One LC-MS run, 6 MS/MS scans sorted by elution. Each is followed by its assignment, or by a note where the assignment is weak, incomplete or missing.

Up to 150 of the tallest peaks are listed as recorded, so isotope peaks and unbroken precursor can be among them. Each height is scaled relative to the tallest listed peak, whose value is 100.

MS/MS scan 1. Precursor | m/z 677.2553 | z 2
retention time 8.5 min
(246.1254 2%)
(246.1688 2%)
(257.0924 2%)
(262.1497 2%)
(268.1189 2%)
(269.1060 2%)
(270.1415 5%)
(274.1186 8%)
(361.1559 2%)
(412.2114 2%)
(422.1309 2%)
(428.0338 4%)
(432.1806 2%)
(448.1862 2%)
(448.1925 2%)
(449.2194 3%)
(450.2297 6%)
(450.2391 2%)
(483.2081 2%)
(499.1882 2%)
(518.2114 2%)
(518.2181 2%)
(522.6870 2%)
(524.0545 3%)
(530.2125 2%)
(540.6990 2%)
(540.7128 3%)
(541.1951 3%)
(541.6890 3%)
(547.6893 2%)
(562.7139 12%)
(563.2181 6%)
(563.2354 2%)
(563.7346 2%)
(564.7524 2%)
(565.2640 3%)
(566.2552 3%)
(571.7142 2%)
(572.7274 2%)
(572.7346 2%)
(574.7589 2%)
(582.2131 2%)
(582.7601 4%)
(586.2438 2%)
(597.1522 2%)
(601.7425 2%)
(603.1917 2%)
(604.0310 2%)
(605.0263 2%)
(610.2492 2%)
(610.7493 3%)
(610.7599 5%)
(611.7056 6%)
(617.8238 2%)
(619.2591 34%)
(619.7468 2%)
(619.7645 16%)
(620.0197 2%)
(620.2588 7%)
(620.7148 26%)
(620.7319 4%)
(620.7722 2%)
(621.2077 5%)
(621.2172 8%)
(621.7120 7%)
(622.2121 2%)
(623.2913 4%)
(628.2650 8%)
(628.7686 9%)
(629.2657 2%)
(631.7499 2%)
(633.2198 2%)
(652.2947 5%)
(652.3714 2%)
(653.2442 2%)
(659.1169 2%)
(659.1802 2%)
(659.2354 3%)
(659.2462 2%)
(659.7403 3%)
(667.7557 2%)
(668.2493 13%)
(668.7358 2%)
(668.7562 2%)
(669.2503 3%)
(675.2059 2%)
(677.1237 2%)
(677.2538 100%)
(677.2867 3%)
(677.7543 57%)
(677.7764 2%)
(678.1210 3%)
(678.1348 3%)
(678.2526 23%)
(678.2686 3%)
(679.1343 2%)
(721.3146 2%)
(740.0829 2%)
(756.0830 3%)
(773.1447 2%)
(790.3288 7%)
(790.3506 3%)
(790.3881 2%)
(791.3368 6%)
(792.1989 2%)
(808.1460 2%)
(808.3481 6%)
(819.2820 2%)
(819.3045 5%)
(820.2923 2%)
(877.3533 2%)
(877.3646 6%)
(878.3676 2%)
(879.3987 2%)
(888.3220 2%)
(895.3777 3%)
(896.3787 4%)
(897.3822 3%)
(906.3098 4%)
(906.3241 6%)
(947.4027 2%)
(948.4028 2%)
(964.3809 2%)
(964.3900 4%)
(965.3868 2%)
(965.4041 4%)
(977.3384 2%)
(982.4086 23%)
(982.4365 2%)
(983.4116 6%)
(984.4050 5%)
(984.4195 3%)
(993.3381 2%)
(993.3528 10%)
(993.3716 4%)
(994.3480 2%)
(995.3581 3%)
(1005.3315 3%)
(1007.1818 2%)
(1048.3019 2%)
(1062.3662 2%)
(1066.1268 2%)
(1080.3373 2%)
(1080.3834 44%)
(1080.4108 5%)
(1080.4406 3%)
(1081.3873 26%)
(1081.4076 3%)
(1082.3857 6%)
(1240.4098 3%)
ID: LC(+57.02)SSSS(+79.97)SDTSSR (probable, 85%); LC(+57.02)SSSSS(+79.97)DTSSR (unlikely, 10%); LC(+57.02)SSS(+79.97)SSDTSSR (unlikely, 5%)
The fragments leave the site open.
Protein match: Zinc finger C3HC-type protein 1 (ZC3HC1, Q86WB0) | Species: Homo sapiens
Identified fragments, taking the likeliest candidate: p²⁺ (677.2538), p²⁺ M+1 (677.7543), y10 (1080.3834), y11²⁺ (620.7148), y10 M+1 (1081.3873), y10-H3PO4 (982.4086), p-H2O²⁺ (668.2493), y9 (993.3528), p-H3PO4²⁺ M+1 (628.7686), p-H3PO4²⁺ (628.2650), b2 (274.1186), y8 (906.3241), y11-H2O²⁺ (611.7056), y10-H3PO4 M+1 (983.4116), y4 (450.2297), y10 M+2 (1082.3857), y8-H3PO4 (808.3481), y6 (652.2947), y9-H3PO4 (895.3777), y10-H3PO4 M+2 (984.4195), b9 (1005.3315), y11 (1240.4098), y5 (565.2640), y10-H2O (1062.3662), y10²⁺ (540.6990), int C(+57.02)SSS (422.1309), p-H3PO4²⁺ M+2 (629.2657), a2 (246.1254), y7 (819.2820), y11-H3PO4²⁺ (571.7142), p-H2O²⁺ M+1 (668.7562), y7-H3PO4 (721.3146), y2 (262.1497), p-NH3²⁺ (668.7358), b3 (361.1559), y7 M+1 (820.2923), y9 M+1 (994.3480), y9-H3PO4²⁺ (448.1925), b4 (448.1862), y8-H2O (888.3220)

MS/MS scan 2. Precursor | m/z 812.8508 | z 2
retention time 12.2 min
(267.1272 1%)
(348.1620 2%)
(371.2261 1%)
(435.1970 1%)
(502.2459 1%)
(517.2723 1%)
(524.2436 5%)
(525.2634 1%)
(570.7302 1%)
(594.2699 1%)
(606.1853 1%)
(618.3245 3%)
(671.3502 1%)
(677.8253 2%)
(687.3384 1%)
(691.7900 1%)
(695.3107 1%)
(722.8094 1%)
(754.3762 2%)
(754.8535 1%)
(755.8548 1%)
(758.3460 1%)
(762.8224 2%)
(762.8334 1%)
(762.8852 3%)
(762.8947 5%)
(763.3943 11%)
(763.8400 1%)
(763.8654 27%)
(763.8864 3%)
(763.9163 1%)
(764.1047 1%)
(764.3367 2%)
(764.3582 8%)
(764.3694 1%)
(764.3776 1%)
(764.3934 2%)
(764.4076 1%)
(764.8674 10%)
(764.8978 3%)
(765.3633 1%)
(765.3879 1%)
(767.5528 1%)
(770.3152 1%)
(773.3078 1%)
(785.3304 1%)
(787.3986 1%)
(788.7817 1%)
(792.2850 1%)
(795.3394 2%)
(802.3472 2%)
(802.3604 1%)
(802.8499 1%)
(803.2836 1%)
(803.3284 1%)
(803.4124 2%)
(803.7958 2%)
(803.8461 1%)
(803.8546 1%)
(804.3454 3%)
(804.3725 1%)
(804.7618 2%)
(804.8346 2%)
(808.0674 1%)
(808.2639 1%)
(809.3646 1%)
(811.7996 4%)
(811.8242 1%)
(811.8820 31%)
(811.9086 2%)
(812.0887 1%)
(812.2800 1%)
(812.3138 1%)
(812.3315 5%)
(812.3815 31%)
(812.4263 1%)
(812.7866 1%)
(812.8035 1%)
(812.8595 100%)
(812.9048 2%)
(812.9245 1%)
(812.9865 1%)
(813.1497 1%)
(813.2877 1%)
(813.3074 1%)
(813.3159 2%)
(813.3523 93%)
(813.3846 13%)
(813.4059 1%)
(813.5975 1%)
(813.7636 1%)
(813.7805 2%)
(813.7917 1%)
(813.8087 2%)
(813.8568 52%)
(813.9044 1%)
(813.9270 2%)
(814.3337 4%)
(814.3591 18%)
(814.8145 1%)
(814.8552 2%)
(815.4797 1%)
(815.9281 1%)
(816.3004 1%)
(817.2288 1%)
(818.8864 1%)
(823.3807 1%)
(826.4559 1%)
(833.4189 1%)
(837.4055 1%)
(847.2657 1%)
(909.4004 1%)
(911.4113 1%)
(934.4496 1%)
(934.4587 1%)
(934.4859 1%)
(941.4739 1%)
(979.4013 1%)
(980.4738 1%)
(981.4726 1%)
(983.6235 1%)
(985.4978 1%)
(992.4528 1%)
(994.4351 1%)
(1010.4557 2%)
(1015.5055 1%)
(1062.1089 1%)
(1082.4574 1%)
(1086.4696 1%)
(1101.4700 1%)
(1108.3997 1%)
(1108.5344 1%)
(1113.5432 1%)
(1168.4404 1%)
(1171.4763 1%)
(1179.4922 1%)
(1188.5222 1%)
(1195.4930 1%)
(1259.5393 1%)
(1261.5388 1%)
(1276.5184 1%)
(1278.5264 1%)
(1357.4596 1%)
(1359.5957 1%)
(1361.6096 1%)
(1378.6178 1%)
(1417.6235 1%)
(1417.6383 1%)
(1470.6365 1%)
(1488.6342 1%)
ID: HEVSAS(+79.97)TQSTPASSR (probable, 90%)
Protein match: Spectrin beta chain, non-erythrocytic 1 (SPTBN1, Q01082) | Species: Homo sapiens
Identified fragments: p-H3PO4²⁺ (763.8654), b5 (524.2436), y6 (618.3245), p-NH3²⁺ (804.3454), b3-H2O (348.1620), b10-H3PO4 (1010.4557), y10 (1101.4700), y7-H2O (687.3384), p-H2O²⁺ (803.8461), y14-NH3 (1470.6365), y5 (517.2723), y12 (1259.5393), b4-H2O (435.1970), y9 (934.4587), y10-H3PO4²⁺ (502.2459), b9-H3PO4 (909.4004), b7 (792.2850), y8 (833.4189), b12 (1276.5184)

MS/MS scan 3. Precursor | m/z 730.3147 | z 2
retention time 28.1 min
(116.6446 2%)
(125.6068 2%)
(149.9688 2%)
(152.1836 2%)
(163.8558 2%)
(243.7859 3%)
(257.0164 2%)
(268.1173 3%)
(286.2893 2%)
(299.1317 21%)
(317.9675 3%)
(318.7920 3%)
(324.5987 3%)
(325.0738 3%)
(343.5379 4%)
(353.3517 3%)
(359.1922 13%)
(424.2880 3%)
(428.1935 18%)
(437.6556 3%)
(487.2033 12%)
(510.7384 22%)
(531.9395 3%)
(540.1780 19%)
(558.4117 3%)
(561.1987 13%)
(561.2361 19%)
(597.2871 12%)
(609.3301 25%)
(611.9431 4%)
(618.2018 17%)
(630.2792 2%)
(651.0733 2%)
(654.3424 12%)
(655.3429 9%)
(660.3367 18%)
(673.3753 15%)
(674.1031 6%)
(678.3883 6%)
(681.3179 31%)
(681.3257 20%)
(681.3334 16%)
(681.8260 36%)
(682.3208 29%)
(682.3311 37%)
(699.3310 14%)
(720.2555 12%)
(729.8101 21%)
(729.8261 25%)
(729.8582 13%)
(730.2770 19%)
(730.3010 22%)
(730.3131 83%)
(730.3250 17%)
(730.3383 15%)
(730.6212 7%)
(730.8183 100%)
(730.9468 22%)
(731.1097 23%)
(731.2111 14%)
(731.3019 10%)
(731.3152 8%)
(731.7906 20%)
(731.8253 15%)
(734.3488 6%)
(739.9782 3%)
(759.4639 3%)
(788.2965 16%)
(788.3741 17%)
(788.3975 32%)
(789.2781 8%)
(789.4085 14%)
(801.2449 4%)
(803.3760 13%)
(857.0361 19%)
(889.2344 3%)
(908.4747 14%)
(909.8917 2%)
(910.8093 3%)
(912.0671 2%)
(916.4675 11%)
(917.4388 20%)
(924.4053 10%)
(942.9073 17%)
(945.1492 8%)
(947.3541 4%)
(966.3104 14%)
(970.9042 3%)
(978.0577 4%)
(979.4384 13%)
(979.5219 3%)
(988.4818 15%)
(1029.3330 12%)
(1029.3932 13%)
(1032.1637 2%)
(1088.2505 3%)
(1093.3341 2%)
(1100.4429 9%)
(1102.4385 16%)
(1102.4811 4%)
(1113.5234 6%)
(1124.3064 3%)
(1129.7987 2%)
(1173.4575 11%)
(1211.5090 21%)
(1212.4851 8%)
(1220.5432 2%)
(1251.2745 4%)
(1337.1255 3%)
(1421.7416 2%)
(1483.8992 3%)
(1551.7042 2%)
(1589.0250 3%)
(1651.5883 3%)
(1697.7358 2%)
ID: TFGS(+79.97)AQDLEAAGGR (likely, 80%); T(+79.97)FGSAQDLEAAGGR (unlikely, 10%)
The fragments leave the site open.
Protein match: Zinc finger protein 324A (ZNF324, O75467) | Species: Homo sapiens
Identified fragments, taking the likeliest candidate: y8 (788.3975), y12 (1211.5090), p-H3PO4²⁺ (681.3257), p²⁺ (730.3250), y7 (673.3753), b9 (1029.3932), y9 (916.4675), b10 (1100.4429), y12-H3PO4 (1113.5234)

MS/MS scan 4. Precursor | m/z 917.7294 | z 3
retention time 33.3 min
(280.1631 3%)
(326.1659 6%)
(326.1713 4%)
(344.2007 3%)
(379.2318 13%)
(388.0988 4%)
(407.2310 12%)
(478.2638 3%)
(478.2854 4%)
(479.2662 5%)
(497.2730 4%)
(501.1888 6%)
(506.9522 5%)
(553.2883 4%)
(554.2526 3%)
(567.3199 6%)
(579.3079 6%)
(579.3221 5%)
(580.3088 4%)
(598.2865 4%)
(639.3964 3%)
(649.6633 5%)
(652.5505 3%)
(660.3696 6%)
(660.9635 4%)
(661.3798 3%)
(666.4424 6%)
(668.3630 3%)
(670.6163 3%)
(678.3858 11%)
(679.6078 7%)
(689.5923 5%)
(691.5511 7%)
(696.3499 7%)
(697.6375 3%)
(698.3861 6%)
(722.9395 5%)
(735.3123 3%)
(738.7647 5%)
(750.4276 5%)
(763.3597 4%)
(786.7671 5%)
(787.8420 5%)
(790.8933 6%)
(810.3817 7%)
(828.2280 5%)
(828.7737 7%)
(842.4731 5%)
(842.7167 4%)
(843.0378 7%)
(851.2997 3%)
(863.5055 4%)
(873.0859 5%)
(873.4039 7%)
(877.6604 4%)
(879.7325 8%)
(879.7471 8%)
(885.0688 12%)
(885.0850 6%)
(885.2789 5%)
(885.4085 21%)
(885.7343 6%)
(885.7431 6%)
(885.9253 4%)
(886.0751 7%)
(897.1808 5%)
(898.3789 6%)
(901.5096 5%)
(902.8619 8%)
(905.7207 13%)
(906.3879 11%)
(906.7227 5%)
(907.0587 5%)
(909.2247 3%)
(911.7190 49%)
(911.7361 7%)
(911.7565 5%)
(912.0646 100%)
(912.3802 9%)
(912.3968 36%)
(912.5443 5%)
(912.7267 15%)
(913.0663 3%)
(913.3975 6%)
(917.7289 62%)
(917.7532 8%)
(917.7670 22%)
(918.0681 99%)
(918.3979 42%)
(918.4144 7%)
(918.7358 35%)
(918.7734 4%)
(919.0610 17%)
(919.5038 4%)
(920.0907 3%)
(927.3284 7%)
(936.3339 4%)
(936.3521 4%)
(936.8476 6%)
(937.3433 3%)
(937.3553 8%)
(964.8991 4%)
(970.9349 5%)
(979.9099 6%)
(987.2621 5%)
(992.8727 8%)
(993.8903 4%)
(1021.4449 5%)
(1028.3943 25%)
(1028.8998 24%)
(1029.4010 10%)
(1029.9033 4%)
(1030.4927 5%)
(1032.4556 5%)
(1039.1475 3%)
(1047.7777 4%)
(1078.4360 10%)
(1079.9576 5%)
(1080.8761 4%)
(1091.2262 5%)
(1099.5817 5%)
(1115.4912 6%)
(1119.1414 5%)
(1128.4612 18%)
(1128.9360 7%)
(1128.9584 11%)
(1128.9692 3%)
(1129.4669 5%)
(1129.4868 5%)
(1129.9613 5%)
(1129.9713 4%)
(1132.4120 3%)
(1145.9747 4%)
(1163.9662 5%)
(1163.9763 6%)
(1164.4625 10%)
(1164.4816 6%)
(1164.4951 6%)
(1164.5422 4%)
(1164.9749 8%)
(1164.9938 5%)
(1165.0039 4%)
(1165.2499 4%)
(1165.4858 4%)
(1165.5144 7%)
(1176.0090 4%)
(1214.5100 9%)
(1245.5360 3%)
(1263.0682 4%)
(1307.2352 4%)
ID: EPVVATVALTEARDSDS(+79.97)S(+79.97)DTDEKR (unlikely, 25%); EPVVATVALTEARDS(+79.97)DSS(+79.97)DTDEKR (unlikely, 20%); EPVVATVALTEARDS(+79.97)DS(+79.97)SDTDEKR (unlikely, 15%); EPVVATVALT(+79.97)EARDS(+79.97)DSSDTDEKR (unlikely, 15%)
The fragments leave the site open.
Identified fragments, taking the likeliest candidate: p-NH3³⁺ (912.0646), p³⁺ M+1 (918.0681), p³⁺ (917.7289), p-H2O³⁺ (911.7190), p³⁺ M+2 (918.3979), p-NH3³⁺ M+1 (912.3968), p³⁺ M+3 (918.7358), y17²⁺ (1028.3943), y17²⁺ M+1 (1028.8998), p-H3PO4³⁺ M+1 (885.4085), y19²⁺ (1128.4612), p-NH3³⁺ M+2 (912.7267), b4-H2O (407.2310), p-H3PO4³⁺ (885.0688), y19²⁺ M+1 (1128.9584), b7-H2O (678.3858), y17²⁺ M+2 (1029.4010), y16²⁺ (992.8727), y20²⁺ M+2 (1164.9749), p-H3PO4³⁺ M+3 (886.0751), y15-H2O²⁺ (927.3284), y20²⁺ (1163.9763), b6-H2O (579.3079), p-H3PO4³⁺ M+2 (885.7431), b13-H2O²⁺ (660.3696), y20²⁺ M+1 (1164.4816), y19²⁺ M+2 (1129.4669), y19²⁺ M+3 (1129.9613), b6-H2O M+1 (580.3088), y22²⁺ (1263.0682), y17²⁺ M+3 (1029.9033), b22-H3PO4²⁺ (1176.0090), b3 (326.1713), y21-H3PO4²⁺ (1164.5422), y15²⁺ (936.3339), y19²⁺ M+3 (1129.9713), y6 (763.3597), y19²⁺ M+1 (1128.9692), b5-H2O (478.2638), p-NH3³⁺ M+3 (913.0663)

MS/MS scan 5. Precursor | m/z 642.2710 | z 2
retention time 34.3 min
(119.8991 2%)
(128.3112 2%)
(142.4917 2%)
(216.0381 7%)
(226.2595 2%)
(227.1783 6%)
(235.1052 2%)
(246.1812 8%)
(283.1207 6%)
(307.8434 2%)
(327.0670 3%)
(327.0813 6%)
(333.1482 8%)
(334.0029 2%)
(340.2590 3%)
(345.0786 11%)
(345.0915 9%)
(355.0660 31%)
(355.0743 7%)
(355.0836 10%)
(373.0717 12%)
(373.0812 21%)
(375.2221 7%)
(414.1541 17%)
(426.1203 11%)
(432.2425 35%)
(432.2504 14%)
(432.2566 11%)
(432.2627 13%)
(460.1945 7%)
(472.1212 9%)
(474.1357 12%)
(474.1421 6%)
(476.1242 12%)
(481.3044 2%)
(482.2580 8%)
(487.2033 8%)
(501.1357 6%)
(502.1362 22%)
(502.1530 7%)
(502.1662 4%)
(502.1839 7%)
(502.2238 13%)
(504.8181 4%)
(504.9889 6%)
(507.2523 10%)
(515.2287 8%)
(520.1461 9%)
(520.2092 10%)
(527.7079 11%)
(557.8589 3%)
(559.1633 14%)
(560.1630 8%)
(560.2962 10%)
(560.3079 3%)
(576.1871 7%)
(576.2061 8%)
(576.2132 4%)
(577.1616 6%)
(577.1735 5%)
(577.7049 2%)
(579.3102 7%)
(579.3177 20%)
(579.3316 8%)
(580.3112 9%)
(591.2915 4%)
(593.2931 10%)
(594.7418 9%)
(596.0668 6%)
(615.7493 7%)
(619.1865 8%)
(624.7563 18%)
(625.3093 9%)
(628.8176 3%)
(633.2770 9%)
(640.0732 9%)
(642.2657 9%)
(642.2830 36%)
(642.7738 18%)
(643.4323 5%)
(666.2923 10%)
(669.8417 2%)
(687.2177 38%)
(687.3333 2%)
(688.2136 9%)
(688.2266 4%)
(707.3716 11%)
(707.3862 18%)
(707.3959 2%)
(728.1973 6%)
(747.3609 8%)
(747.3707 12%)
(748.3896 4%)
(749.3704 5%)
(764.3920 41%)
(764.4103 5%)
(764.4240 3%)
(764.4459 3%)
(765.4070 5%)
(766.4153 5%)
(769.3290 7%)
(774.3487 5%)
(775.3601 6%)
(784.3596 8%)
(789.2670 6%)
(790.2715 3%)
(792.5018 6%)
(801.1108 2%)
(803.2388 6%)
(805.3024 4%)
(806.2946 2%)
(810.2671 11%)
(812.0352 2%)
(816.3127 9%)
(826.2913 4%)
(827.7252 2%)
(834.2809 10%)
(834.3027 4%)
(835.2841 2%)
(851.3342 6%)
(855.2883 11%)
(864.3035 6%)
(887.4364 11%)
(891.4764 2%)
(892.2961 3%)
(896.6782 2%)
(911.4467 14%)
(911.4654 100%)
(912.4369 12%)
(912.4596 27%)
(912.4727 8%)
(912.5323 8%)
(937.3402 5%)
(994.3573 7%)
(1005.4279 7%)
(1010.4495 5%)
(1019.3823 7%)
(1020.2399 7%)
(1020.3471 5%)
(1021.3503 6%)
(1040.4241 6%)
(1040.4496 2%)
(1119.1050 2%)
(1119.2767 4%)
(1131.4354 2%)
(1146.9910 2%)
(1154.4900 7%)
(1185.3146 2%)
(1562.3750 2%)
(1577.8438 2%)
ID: EY(+79.97)FGQFGEVK (confident, 99%)
Protein match: RNA-binding protein Musashi homolog 1 (MSI1, O43347) | Species: Homo sapiens
Identified fragments: y8 (911.4654), y7 (764.3920), b5-H2O (687.2177), y4 (432.2425), b2-H2O (355.0660), b3-H2O (502.1362), b2 (373.0812), b4-H2O (559.1633), y7-NH3 (747.3707), y6 (707.3716), a2 (345.0786), p-H3PO4²⁺ (593.2931), b6-H2O (834.2809), p²⁺ (642.2657), p-H2O²⁺ (633.2770), b3 (520.1461), y8 M+1 (912.4727), b4-H2O M+1 (560.1630), y2 (246.1812), y3 (375.2221), y5 (579.3102), y9 (1154.4900), int Y(+79.97)FGQ (576.1871), b8-NH3 (1021.3503), b8-H2O (1020.3471), b4 (577.1735), b5-H2O M+1 (688.2266), b7-NH3 (892.2961), b6-H2O M+1 (835.2841)

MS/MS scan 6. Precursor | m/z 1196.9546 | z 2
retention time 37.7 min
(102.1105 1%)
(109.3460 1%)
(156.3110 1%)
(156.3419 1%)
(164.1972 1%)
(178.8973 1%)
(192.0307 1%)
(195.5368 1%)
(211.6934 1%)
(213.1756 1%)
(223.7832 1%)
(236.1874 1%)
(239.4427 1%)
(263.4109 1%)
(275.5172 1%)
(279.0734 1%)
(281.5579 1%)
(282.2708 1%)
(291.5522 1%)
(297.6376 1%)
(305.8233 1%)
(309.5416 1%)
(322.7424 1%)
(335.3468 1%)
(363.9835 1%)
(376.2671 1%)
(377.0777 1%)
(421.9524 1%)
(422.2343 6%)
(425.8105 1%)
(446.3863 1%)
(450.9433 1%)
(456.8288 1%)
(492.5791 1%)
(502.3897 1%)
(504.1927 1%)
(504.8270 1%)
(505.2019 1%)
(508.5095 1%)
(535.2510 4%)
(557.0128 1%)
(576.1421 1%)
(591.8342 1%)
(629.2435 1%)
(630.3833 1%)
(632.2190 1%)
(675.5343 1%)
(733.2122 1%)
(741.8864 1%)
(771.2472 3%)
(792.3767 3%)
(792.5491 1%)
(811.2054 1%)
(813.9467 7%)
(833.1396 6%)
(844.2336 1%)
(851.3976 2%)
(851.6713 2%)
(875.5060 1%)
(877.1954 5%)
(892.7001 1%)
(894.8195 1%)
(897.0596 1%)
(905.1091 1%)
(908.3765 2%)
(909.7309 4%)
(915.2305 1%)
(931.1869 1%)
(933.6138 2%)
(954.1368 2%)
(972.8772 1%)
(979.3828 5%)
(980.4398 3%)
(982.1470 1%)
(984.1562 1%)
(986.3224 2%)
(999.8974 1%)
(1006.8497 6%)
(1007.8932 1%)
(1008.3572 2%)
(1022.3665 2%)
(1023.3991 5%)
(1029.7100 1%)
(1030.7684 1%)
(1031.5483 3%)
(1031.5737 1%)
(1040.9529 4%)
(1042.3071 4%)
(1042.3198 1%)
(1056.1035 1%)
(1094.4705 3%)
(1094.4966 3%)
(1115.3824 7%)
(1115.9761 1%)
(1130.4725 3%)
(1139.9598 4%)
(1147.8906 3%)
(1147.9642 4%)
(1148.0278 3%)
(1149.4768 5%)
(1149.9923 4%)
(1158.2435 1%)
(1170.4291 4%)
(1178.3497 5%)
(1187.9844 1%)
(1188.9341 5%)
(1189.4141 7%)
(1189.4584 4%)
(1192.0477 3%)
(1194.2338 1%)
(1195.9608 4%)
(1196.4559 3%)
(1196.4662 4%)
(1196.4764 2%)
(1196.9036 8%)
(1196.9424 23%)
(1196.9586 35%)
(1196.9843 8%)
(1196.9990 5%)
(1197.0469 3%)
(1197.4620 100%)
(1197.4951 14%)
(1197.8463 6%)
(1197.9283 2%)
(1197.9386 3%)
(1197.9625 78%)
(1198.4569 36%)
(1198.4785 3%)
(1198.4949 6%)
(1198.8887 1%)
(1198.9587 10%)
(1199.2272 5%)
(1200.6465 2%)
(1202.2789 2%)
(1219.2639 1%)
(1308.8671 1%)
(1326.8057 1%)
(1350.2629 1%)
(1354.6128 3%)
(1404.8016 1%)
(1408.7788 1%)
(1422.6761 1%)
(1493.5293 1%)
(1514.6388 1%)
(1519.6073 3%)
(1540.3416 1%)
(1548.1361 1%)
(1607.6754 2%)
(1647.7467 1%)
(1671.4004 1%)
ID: ENENDGES(+79.97)SVGTNMGWADAMAK (unlikely, 30%); ENENDGESS(+79.97)VGTNMGWADAMAK (unlikely, 30%)
The fragments leave the site open.
Identified fragments, taking the likeliest candidate: p²⁺ (1196.9586), b9 (1042.3071), y9 (980.4398), y7 (792.3767), b7-NH3 (771.2472)

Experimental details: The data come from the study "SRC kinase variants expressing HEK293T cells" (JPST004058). Sample species: Homo sapiens. Proteins were proteolysed with trypsin.